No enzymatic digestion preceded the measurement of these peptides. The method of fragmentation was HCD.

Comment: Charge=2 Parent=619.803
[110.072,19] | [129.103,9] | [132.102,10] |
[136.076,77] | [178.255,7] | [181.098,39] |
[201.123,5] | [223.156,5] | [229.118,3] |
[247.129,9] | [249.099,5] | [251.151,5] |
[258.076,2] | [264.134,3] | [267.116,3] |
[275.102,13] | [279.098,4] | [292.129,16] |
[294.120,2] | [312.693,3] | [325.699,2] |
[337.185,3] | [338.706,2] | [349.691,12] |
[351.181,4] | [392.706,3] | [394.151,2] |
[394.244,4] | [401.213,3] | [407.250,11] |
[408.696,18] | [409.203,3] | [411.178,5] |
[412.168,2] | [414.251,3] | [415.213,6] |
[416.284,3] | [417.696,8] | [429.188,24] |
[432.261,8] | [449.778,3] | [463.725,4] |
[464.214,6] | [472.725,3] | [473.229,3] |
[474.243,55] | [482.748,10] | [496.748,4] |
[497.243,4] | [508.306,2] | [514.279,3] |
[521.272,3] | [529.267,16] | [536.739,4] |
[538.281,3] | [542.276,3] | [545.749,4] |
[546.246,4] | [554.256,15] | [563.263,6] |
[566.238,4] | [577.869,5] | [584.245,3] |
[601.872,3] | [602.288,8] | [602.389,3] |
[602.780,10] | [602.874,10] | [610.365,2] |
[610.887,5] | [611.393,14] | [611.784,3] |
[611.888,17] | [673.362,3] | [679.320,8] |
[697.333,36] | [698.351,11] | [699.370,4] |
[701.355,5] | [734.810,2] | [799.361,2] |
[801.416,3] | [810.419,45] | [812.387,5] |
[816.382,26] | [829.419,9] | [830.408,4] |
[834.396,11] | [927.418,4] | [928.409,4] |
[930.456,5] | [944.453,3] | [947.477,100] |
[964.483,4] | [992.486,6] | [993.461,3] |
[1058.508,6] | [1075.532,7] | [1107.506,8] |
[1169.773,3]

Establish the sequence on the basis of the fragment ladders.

A precursor at m/z 619.803 with charge 2+ means a neutral mass of 1237.591 Da.

For the y series, read from the C-terminus and start from water plus a proton (19.018):
y1 132.102: +113.084 = L/I
y2 247.129: +115.027 = D
y? 697.333: +450.204 = residues not identified by this step
y? 810.419: +113.086 = L/I
y? 947.477: +137.058 = H
y? 1075.532: +128.055 = Q
Spacing between the final y ion and MH+: 163.07 = Y

b ladder as read from the N-terminus, with a proton (1.007) as the base:
b2 292.129: +291.122 = maybe Q + Y; order not shown
b3 429.188: +137.059 = H
b4 542.276: +113.088 = L/I
b6 829.419: +287.143 = maybe M + R, or T + W; order not shown
b7 992.486: +163.067 = Y
b8 1107.506: +115.020 = D
The whole peptide (MH+ - H2O) lies 113.08 above the last b ion, matching L/I

From these steps alone: YQHL[gap 287.143]YDL. Mass does not tell L from I, so L stands for either.

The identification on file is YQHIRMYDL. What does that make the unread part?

The gap of 287.143 is RM, calculated 287.142.
Total: 1237.591 Da calculated, 1237.591 Da from the precursor.

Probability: 99%
Assignments:
132.102  y1
247.129  y2
697.333  y5
810.419  y6
947.477  y7
474.243  y7++
1075.532  y8
538.281  y8++
292.129  b2
429.188  b3
542.276  b4
349.691  b5++
829.419  b6
415.213  b6++
992.486  b7
496.748  b7++
1107.506  b8
554.256  b8++
229.118  y2-H2O
679.320  y5-H2O
930.456  y7-NH3
1058.508  y8-NH3
529.267  y8-H2O++
275.102  b2-NH3
411.178  b3-H2O
412.168  b3-NH3
812.387  b6-NH3
545.749  b8-NH3++
264.134  a2
514.279  a4
801.416  a6
964.483  a7
223.156  int HI-CO
251.151  int HI
279.098  int YD
407.250  int HIR
566.238  int RMYD
110.072  imm(H)
136.076  imm(Y)
546.246  b8-NH3++ M+1